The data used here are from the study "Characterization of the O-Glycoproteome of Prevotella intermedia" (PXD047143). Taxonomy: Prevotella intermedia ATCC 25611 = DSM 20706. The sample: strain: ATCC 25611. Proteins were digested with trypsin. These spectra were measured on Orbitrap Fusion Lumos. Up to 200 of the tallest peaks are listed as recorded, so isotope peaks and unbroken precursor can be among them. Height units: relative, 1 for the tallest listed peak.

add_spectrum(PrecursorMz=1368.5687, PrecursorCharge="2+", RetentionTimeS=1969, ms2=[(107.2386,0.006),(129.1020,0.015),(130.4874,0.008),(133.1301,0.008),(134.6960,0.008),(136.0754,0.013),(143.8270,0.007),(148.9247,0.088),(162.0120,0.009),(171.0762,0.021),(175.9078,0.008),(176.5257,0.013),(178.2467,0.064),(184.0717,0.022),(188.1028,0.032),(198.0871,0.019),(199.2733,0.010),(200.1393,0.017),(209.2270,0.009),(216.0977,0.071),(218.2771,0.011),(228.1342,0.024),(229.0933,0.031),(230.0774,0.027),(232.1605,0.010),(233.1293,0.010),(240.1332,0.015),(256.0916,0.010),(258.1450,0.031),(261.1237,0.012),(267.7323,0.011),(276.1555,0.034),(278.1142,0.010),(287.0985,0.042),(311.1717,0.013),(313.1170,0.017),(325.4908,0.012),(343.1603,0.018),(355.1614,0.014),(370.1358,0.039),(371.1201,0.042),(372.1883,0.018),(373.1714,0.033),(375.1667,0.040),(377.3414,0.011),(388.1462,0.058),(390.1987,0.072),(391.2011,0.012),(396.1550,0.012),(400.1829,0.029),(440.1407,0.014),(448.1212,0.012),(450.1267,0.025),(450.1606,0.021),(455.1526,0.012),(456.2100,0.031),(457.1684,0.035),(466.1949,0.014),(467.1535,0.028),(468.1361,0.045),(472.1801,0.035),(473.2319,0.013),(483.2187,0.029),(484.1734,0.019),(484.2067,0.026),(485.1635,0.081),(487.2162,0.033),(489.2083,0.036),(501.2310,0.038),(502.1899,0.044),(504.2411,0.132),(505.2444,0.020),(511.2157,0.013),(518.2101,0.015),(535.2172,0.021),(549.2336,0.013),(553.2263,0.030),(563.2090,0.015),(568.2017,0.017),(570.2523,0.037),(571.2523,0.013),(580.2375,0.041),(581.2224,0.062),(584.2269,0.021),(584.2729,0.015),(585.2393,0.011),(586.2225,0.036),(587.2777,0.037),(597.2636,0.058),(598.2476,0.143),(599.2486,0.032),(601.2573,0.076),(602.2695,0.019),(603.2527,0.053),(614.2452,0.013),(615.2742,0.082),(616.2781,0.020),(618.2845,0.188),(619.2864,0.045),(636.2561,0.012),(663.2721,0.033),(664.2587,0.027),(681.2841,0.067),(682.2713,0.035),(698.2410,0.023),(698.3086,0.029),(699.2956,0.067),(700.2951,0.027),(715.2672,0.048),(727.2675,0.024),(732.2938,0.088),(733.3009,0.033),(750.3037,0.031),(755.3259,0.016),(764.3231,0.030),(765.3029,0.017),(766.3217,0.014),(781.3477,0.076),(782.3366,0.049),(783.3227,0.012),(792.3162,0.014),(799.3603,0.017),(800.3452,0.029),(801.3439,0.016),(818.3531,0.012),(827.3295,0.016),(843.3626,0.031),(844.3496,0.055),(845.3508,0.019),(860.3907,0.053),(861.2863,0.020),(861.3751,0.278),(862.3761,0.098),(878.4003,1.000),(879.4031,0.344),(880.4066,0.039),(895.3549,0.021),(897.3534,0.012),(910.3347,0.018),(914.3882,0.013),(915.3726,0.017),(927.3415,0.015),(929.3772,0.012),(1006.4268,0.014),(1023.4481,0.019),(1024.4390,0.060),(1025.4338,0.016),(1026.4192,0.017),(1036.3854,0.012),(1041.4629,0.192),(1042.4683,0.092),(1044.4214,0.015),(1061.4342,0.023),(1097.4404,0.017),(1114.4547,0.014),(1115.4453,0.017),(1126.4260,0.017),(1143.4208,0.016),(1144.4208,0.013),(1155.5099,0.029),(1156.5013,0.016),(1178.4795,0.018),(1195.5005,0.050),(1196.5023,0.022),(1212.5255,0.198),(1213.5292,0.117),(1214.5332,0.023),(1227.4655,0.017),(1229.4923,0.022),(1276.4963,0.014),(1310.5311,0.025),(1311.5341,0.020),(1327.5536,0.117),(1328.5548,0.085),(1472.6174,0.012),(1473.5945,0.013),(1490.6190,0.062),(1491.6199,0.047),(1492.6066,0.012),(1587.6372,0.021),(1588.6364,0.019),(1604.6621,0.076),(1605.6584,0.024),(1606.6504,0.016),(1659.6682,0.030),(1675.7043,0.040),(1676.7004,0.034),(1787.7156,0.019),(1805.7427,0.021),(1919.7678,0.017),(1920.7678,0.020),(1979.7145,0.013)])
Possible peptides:
- NTGDNLTTDEANYDGNYPYNNNEK (confidence 0.99)
Mass error: +0.3 ppm
Matched intensity: 74%
Bond coverage: 18 of 23
Neutral mass: 2735.123 Da
Peptide ends: one end was not made by the enzyme
Residues the ladder does not order: N1-T2, G3-D4, D9-E10, E23-K24
Assignments: 129.1020 y1-H2O, 136.0754 Y immonium, 188.1028 a2, 198.0871 b2-H2O, 200.1393 internal-NL-CO, 216.0977 b2, 228.1342 internal-NL, 229.0933 internal-NN, 230.0774 internal-DN, 233.1293 internal-YP-CO, 256.0916 b3-NH3, 258.1450 y2-H2O, 261.1237 internal-YP, 276.1555 y2, 278.1142 internal-NY, 287.0985 internal-GDN, 343.1603 internal-DNL, 370.1358 b4-H2O, 371.1201 b4-NH3, 372.1883 y3-H2O, 373.1714 y3-NH3, 375.1667 internal-NYP, 388.1462 b4, 390.1987 y3, 391.2011 y3 isotope, 400.1829 internal-GDNL, 450.1606 internal-NYDG, 472.1801 internal-NNNE, 485.1635 b5-NH3, 487.2162 y4-NH3, 489.2083 internal-PYNN, 502.1899 b5, 504.2411 y4, 505.2444 y4 isotope, 587.2777 a6, 597.2636 b6-H2O, 598.2476 b6-NH3, 599.2486 b6-NH3 isotope, 601.2573 y5-NH3, 603.2527 internal-PYNNN, 615.2742 b6, 616.2781 b6 isotope, 618.2845 y5, 619.2864 y5 isotope, 698.3086 b7-H2O, 699.2956 b7-NH3, 700.2951 b7-NH3 isotope, 732.2938 internal-PYNNNE, 733.3009 internal-PYNNNE isotope, 764.3231 y6-NH3, 781.3477 y6, 799.3603 b8-H2O, 800.3452 b8-NH3, 801.3439 b8-NH3 isotope, 860.3907 y7-H2O, 861.3751 y7-NH3, 862.3761 y7-NH3 isotope, 878.4003 y7, 879.4031 y7 isotope, 880.4066 y7 2nd isotope, 914.3882 b9-H2O, 915.3726 b9-NH3, 1023.4481 y8-H2O, 1024.4390 y8-NH3, 1025.4338 y8-NH3 isotope, 1041.4629 y8, 1042.4683 y8 isotope, 1044.4214 b10-NH3, 1061.4342 b10, 1114.4547 b11-H2O, 1115.4453 b11-NH3, 1155.5099 y9, 1195.5005 y10-NH3, 1196.5023 y10-NH3 isotope, 1212.5255 y10, 1213.5292 y10 isotope, 1214.5332 y10 2nd isotope, 1229.4923 b12-NH3, 1310.5311 y11-NH3, 1311.5341 y11-NH3 isotope, 1327.5536 y11, 1328.5548 y11 isotope, 1472.6174 y12-H2O, 1473.5945 y12-NH3, 1490.6190 y12, 1491.6199 y12 isotope, 1587.6372 y13-NH3, 1588.6364 y13-NH3 isotope, 1604.6621 y13, 1605.6584 y13 isotope, 1606.6504 y13 2nd isotope, 1675.7043 y14, 1676.7004 y14 isotope, 1787.7156 y15-NH3, 1919.7678 y16, 1920.7678 y16 isotope